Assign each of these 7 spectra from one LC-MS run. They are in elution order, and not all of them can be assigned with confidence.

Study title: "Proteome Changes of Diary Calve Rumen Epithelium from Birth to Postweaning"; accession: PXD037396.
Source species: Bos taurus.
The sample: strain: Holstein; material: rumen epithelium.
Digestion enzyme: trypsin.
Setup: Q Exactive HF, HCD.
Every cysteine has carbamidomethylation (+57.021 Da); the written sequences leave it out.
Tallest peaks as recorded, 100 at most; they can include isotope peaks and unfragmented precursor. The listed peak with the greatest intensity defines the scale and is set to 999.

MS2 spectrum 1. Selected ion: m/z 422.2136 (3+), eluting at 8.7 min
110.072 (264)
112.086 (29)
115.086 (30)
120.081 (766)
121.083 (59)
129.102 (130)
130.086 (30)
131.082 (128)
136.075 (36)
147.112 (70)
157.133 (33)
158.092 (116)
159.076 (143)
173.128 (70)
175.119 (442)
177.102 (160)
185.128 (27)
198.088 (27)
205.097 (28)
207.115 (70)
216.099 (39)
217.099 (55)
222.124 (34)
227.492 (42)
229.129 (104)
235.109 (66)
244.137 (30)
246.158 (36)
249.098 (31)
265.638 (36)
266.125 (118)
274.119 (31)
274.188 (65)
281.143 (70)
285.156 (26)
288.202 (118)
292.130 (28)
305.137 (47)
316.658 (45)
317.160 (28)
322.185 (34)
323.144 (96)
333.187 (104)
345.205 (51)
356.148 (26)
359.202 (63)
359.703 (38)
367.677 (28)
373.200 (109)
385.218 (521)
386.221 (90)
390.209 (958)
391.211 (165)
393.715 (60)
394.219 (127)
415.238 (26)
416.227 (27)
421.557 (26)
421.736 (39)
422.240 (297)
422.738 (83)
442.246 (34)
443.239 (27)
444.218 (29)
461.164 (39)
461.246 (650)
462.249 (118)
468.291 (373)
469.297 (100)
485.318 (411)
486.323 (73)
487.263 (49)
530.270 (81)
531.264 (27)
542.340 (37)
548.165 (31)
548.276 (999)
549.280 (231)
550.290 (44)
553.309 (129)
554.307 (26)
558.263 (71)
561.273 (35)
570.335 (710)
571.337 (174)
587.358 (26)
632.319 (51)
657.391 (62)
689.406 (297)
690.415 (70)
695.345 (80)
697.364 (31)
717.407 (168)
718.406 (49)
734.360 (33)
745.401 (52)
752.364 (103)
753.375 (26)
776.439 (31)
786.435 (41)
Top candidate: AGYSQRGGPGSAR via the M+1 peak (confident)
Matched peaks: y1 +R at 175.119, y2 +A at 246.158, y3 +S at 333.187, y4 +G at 390.209, y5 +P at 487.263, y5^2+ at 244.137, y9^2+ at 443.239, b3 +AGY at 292.130, y1-NH3 at 158.092, y2-NH3 at 229.129, b3-H2O at 274.119, precursor^2+ at 632.319, imm. R-NH3 at 112.086, imm. Y at 136.075, y4 isotope at 391.211

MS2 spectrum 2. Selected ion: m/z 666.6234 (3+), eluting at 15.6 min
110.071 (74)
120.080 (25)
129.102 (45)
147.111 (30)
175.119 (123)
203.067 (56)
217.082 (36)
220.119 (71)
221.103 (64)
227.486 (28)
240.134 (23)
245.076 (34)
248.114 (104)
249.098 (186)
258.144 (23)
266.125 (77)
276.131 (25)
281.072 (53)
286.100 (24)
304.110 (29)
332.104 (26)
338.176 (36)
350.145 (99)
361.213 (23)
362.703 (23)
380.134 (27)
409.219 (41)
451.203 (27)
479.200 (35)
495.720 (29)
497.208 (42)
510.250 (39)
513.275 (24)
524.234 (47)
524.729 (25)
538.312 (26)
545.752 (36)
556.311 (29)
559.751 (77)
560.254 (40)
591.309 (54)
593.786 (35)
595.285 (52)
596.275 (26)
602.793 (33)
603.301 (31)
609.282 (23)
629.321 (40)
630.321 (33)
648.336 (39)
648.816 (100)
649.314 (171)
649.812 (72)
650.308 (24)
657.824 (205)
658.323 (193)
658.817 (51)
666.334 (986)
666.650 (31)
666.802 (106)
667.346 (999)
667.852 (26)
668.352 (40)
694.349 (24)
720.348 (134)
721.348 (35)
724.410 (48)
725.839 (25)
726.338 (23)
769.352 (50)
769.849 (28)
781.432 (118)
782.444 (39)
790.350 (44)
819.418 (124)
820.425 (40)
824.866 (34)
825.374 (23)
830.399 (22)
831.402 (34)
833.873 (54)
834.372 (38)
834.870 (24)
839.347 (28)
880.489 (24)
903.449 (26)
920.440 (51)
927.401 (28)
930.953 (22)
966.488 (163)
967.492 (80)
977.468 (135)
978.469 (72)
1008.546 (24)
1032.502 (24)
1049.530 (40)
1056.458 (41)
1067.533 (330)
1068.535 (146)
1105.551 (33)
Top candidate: SN[+0.9840]EESSEEKGPEVQEYR (confident)
Matched peaks: y1 +R at 175.119, y2 +Y at 338.176, y4 +QE at 595.285, y5 +V at 694.349, y7 +PE at 920.440, y8 +G at 977.468, y9 +K at 1105.551, y12^2+ +SEE at 725.839, y13^2+ +S at 769.352, y14^2+ +E at 833.873, b2 +SN[+0.9840] at 203.067, b3 +E at 332.104, y10-NH3^2+ at 609.282, y14-H2O^2+ at 824.866, a3 at 304.110, y12^2+ isotope at 726.338, y13^2+ isotope at 769.849, y14-H2O^2+ isotope at 825.374, y14^2+ isotope at 834.372, y14^2+ 2nd isotope at 834.870, y8 isotope at 978.469

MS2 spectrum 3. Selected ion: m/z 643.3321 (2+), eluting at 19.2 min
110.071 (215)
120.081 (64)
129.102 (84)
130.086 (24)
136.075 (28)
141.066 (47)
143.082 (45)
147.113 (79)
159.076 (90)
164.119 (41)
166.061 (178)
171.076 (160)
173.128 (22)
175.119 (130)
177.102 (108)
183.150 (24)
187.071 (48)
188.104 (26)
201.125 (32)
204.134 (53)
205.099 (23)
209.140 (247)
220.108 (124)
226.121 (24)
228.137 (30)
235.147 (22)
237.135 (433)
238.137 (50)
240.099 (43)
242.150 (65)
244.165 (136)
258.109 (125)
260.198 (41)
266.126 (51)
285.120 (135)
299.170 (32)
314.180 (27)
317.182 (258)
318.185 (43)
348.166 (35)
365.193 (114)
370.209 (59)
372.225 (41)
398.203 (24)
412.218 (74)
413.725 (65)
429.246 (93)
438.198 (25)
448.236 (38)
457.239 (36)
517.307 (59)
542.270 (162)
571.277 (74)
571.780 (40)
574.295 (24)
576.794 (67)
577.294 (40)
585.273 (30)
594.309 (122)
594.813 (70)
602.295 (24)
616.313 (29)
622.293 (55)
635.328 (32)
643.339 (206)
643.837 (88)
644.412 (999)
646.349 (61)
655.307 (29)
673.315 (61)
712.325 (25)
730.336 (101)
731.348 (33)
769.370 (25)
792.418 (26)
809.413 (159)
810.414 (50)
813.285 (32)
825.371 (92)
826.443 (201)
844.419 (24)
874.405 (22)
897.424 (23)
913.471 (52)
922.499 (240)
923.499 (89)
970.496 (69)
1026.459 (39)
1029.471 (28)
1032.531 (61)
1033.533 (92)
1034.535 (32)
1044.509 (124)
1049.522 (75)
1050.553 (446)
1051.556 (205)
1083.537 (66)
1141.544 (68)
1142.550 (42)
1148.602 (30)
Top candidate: HVEQGAFQELK (leaning)
Matched peaks: y1 +K at 147.113, y2 +L at 260.198, y4 +QE at 517.307, y7 +GAF at 792.418, y9 +EQ at 1049.522, y10 +V at 1148.602, b2 +HV at 237.135, b6 at 622.293, b7 +F at 769.370, b8 +Q at 897.424, b9 +E at 1026.459, y1-H2O at 129.102, y1-NH3 at 130.086, y5-H2O at 646.349, b3-H2O at 348.166, a2 at 209.140, imm. H at 110.071, imm. F at 120.081, b2 isotope at 238.137

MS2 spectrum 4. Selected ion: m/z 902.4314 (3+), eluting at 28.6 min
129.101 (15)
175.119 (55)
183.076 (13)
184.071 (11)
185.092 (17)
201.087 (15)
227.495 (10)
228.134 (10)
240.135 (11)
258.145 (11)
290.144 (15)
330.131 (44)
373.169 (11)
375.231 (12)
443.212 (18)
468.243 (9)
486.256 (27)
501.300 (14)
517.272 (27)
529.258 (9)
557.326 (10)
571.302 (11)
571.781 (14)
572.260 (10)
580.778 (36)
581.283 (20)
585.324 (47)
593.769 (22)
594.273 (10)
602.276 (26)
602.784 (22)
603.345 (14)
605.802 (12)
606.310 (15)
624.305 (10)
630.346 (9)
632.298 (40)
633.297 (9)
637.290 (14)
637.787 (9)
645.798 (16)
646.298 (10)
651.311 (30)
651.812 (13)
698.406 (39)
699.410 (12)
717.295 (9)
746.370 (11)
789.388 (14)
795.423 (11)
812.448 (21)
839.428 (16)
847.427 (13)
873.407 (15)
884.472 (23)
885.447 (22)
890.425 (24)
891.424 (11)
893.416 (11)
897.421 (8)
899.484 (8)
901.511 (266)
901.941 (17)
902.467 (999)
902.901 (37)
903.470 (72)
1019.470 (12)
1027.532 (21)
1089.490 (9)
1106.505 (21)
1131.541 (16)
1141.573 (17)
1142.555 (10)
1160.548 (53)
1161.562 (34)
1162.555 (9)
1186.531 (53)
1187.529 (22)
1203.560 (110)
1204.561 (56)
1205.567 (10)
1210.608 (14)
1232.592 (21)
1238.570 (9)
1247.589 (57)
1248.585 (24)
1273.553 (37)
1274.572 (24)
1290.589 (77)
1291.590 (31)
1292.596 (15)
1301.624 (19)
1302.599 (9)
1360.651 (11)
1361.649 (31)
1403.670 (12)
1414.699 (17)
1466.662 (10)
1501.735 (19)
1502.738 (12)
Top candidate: KEDIVLNSQNCISPSETRDQ[+0.9840]VDR via the M+1 peak (fairly confident)
Matched peaks: y1 +R at 175.119, y2 +D at 290.144, y6 at 789.388, y7 +T at 890.425, y8 +E at 1019.470, y9 +S at 1106.505, y10 +P at 1203.560, y10^2+ at 602.276, y11 +S at 1290.589, y11^2+ at 645.798, y12 +I at 1403.670, b2 +KE at 258.145, b3 +D at 373.169, b4 +I at 486.256, b5 +V at 585.324, b6 +L at 698.406, b7 +N at 812.448, b8 +S at 899.484, b9 +Q at 1027.532, b10 +N at 1141.573, b10^2+ at 571.302, b11 +C at 1301.624, b11^2+ at 651.311, b12 +I at 1414.699, b13 +S at 1501.735, y7-NH3 at 873.407, y9-NH3 at 1089.490, y10-NH3 at 1186.531, y10-NH3^2+ at 593.769, y11-NH3 at 1273.553, y11-NH3^2+ at 637.290, b2-H2O at 240.135, b4-H2O at 468.243, b7-NH3 at 795.423, a5 at 557.326, int SP at 185.092, int LN at 228.134, y10-NH3^2+ isotope at 594.273, y11-NH3^2+ isotope at 637.787, y11^2+ isotope at 646.298, b11^2+ isotope at 651.812, b6 isotope at 699.410, y7 isotope at 891.424, y10-NH3 isotope at 1187.529, y10 isotope at 1204.561, y10 2nd isotope at 1205.567, y11 isotope at 1291.590, y11 2nd isotope at 1292.596, b13 isotope at 1502.738

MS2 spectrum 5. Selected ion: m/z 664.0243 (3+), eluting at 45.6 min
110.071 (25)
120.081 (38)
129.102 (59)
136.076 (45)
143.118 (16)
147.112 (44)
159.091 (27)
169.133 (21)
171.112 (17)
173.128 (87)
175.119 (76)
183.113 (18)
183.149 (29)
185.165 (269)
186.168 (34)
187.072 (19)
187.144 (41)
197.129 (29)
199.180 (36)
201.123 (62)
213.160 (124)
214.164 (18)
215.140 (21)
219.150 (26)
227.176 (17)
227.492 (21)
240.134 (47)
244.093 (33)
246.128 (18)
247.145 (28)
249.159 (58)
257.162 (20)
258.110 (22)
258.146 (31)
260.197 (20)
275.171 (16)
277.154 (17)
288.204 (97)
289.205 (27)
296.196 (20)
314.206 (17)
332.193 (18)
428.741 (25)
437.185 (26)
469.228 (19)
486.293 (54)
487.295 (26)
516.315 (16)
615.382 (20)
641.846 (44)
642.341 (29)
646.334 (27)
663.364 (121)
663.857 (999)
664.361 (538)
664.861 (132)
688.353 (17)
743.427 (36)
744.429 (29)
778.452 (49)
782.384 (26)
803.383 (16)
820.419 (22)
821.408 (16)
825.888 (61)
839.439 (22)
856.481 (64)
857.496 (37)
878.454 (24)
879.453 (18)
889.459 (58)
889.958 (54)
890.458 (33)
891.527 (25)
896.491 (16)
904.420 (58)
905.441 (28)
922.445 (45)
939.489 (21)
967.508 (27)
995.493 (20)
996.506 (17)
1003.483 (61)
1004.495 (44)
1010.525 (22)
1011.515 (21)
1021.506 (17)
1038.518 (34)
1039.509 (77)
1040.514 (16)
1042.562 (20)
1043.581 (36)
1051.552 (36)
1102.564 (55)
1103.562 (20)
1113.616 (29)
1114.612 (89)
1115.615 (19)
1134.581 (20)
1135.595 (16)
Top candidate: LVTINQEWKPIEELQK, carrying a sodium ion in place of a proton (+21.982 Da) at an undetermined site (fairly confident)
Matched peaks: y1 +K at 147.112, y2 +Q at 275.171, y5 +EEL at 646.334, y7 +PI at 856.481, y7^2+ at 428.741, y12^2+ at 782.384, y14^2+ +TI at 889.459, b2 +LV at 213.160, b3 +T at 314.206, b7 at 820.419, b9 +WK at 1134.581, y1-H2O at 129.102, y2-H2O at 257.162, y2-NH3 at 258.146, y7-NH3 at 839.439, b3-H2O at 296.196, b7-NH3 at 803.383, a2 at 185.165, int PIEE at 469.228, imm. W at 159.091, a2 isotope at 186.168, b2 isotope at 214.164, y14^2+ isotope at 889.958, y14^2+ 2nd isotope at 890.458

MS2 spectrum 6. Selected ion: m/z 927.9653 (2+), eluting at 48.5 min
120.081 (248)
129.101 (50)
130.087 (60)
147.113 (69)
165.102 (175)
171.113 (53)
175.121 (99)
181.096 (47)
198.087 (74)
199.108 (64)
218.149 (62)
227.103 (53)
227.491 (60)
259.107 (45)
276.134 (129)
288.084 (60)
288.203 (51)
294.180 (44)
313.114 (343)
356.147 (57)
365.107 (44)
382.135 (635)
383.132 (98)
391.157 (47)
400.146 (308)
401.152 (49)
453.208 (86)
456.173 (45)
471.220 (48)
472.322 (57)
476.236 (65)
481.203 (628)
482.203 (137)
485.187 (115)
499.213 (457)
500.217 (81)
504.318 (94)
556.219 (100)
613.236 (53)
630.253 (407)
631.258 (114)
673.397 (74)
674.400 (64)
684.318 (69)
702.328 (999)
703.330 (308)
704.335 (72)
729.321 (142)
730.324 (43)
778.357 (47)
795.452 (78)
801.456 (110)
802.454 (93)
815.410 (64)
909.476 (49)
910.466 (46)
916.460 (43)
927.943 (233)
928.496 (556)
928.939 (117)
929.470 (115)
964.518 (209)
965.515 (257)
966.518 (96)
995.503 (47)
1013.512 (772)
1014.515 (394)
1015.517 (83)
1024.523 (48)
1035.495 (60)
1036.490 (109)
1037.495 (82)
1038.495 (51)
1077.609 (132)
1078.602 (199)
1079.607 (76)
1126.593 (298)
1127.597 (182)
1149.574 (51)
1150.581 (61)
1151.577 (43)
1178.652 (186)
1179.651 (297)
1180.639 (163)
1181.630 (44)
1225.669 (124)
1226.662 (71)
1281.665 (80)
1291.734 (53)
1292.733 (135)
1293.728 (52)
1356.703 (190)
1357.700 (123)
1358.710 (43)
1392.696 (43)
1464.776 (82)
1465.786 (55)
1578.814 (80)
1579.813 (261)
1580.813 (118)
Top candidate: [+26.0157]-NGDSVMVLPTIPEEEAK (fairly confident)
Matched peaks: y1 +K at 147.113, y2 +A at 218.149, y4 +EE at 476.236, y6 +PE at 702.328, y7 +I at 815.410, y8 +T at 916.460, y9 +P at 1013.512, y10 +L at 1126.593, y11 +V at 1225.669, y12 +M at 1356.703, b2 +[+26.0157]-NG at 198.087, b3 +D at 313.114, b4 +S at 400.146, b5 +V at 499.213, b6 +M at 630.253, b7 +V at 729.321, y1-H2O at 129.101, y1-NH3 at 130.087, y6-H2O at 684.318, y9-H2O at 995.503, b4-H2O at 382.135, b5-H2O at 481.203, a5 at 471.220, int PT-CO at 171.113, int PT-H2O at 181.096, int PT at 199.108, int PE at 227.103, int PEE at 356.147, int PEEE at 485.187, int PEEEA at 556.219, b4 isotope at 401.152, b5-H2O isotope at 482.203, b5 isotope at 500.217, b6 isotope at 631.258, y6 isotope at 703.330, y6 2nd isotope at 704.335, b7 isotope at 730.324, y9 isotope at 1014.515, y9 2nd isotope at 1015.517, y10 isotope at 1127.597, y11 isotope at 1226.662, y12 isotope at 1357.700, y12 2nd isotope at 1358.710

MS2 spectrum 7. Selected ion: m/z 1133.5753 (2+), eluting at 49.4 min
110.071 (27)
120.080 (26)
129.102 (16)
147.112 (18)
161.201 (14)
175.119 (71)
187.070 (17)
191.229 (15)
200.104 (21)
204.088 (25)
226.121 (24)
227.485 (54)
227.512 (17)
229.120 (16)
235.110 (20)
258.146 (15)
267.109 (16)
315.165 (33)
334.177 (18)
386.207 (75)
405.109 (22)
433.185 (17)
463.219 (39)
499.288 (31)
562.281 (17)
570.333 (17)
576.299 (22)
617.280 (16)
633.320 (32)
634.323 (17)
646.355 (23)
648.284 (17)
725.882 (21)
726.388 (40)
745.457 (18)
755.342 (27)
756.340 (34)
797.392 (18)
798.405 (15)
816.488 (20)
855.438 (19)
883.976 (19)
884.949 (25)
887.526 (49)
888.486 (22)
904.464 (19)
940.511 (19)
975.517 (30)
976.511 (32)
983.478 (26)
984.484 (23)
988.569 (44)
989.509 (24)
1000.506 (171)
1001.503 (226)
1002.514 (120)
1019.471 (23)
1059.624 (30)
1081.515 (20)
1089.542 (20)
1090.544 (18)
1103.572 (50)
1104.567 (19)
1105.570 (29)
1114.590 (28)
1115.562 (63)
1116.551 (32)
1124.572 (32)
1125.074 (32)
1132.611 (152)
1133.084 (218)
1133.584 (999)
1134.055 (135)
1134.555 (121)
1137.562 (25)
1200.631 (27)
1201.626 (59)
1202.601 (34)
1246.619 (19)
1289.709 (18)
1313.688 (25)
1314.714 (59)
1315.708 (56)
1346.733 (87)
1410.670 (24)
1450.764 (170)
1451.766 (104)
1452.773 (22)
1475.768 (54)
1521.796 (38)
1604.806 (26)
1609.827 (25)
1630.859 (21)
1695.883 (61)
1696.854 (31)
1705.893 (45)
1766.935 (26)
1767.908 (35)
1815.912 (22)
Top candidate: SVQALASSAPHLQSEISGVLDR via the M+1 peak (tentative)
Matched peaks: y1 +R at 175.119, y6 at 646.355, y8 +EI at 888.486, y9 +S at 975.517, y10 +Q at 1103.572, y13 +PHL at 1450.764, y13^2+ at 725.882, y14 +A at 1521.796, y16 +SS at 1695.883, y17 +A at 1766.935, y17^2+ at 883.976, y18^2+ +L at 940.511, b3 +SVQ at 315.165, b4 +A at 386.207, b5 +L at 499.288, b6 +A at 570.333, b8-H2O at 726.388, precursor-NH3^2+ at 1124.572, int ISG at 258.146, imm. H at 110.071, y9 isotope at 976.511, y10 isotope at 1104.567, precursor-NH3^2+ isotope at 1125.074, y13 isotope at 1451.766, y13 2nd isotope at 1452.773